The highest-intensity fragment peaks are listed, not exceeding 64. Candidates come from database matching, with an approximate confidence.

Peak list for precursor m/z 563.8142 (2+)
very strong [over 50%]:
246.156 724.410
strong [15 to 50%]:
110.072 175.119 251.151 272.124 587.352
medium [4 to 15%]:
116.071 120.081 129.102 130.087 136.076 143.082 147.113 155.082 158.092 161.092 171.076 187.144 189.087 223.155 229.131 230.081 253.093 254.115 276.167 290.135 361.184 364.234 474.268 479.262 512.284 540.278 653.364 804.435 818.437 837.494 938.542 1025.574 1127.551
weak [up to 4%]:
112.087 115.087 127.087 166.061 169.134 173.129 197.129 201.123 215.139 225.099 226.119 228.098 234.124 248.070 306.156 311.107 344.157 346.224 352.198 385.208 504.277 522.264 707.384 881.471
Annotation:
175.119 y1 +R
246.156 y2 +A
361.184 y3 +D
474.268 y4 +I
587.352 y5 +L
724.410 y6 +H
837.494 y7 +I
938.542 y8 +T
1025.574 y9 +S
189.087 b2 +TS
290.135 b3 +T
540.278 b5 +IH
653.364 b6 +L
881.471 b8 +ID
158.092 y1-NH3
229.131 y2-NH3
344.157 y3-NH3
707.384 y6-NH3
171.076 b2-H2O
272.124 b3-H2O
385.208 b4-H2O
522.264 b5-H2O
161.092 a2
512.284 a5
187.144 internal-TI-CO
197.129 internal-TI-H2O
215.139 internal-TI
223.155 internal-IH-CO
251.151 internal-IH
352.198 internal-TIH
364.234 internal-IHL
479.262 internal-HLID
110.072 Imm-H
112.087 Imm-R-NH3
First choice: TSTIHLIDAR, 99%
Chemical formula: C48H83N15O16; Monoisotopic mass: 1125.6142 Da; Precursor error: -0.3 ppm; Intensity explained: 76%; Neutral mass: 1125.614 Da; Cleavage: one end was not made by the enzyme

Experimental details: Organisms in this study: Spodoptera frugiperda and Trichoplusia ni. Sample details: strain: Sf21; material: cells; extract: tryptic peptides, high pH reversed-phase prefractionated; method: MaxQuant Andromeda peak list, HCD FTMS. The sample was digested using trypsin. Charge deconvolution was applied to those fragments whose charge was readable.